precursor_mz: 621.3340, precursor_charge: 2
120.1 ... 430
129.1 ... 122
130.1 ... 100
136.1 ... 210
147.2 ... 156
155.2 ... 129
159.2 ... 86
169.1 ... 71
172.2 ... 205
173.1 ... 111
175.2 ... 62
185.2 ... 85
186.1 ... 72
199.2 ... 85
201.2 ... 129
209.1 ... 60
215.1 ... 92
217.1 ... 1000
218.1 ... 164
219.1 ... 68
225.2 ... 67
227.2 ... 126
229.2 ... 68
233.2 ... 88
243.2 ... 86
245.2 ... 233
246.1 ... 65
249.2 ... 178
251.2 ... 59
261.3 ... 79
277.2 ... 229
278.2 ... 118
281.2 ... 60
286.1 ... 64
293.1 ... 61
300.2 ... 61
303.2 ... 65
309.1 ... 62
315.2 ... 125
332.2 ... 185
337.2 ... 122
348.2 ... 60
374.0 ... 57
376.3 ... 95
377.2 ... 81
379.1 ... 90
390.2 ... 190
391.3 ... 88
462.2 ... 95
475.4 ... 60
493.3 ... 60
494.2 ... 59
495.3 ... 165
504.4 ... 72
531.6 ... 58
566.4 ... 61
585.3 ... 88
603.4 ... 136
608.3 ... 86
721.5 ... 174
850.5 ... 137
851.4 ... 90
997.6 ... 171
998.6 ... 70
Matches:
#1 MLFELLYNAK	0.99
Explained intensity: 47%; Cleavages seen: 7 of 9; Protein match: Hexamerin 70c (Hex70c, A0A8U1C2Y4); Species: Apis mellifera; Precursor neutral mass: 1240.653 Da; Residues the ladder does not order: M1-L2, N8-A9
Fragment annotation:
immonium F	120.1
y1-H2O	129.1
immonium Y	136.1
y1	147.2
y2-NH3	201.2
a2	217.1
b2-H2O	227.2
b2	245.2
y3-NH3	315.2
y3	332.2
a4	493.3
y4	495.3
y5	608.3
y6	721.5
y7	850.5
y7 13C	851.4
y8	997.6
y8 13C	998.6

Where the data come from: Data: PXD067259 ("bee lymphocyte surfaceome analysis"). Species sampled: Apis mellifera. Conditions of this sample: material: hemocytes; extract: cell-surface tryptic shaving peptides. Digestion: trypsin. MS/MS on Orbitrap Exploris 240, fragmentation by HCD. The fragment scans are low resolution (about ±0.5 m/z).